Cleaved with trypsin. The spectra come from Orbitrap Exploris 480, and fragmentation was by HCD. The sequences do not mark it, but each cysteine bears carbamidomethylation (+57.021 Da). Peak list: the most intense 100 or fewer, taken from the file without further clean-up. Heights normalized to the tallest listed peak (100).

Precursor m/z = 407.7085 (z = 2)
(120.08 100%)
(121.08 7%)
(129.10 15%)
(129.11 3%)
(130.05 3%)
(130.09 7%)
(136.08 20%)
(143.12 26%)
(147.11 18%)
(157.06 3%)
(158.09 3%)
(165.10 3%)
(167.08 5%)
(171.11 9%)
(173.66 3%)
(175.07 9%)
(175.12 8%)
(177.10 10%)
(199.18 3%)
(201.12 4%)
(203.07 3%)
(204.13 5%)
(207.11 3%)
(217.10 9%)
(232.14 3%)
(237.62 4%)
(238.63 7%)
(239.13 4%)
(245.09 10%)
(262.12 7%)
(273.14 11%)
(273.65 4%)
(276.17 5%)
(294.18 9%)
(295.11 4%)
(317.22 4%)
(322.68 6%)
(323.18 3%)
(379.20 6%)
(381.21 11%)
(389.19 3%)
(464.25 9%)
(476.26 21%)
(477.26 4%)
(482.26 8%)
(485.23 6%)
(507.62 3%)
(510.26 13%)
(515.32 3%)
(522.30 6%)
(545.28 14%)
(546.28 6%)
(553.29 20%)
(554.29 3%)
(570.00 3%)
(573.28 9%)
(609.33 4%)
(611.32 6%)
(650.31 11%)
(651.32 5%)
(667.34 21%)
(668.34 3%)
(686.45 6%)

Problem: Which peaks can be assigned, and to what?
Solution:
147.11	y1 +K
294.18	y2 +F
381.21	y3 +S
482.26	y4 +T
553.29	y5 +A
667.34	y6 +N
262.12	b2 +FN
129.10	y1-H2O
130.09	y1-NH3
276.17	y2-H2O
464.25	y4-H2O
650.31	y6-NH3
245.09	b2-NH3
120.08	F immonium
121.08	F immonium 13C
554.29	y5 13C
651.32	y6-NH3 13C
668.34	y6 13C

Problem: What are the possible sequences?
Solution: FNATSFK
Probability: 0.99

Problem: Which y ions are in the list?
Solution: y1, y2, y3, y4, y5 and y6.

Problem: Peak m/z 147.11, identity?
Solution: The peak at m/z 147.11 is the ion y1, which here means the last residue (K), charge 1+.

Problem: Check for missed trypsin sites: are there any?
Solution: No.

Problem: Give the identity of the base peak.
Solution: Ion: F immonium. m/z: 120.08. Corresponds to the immonium ion of phenylalanine.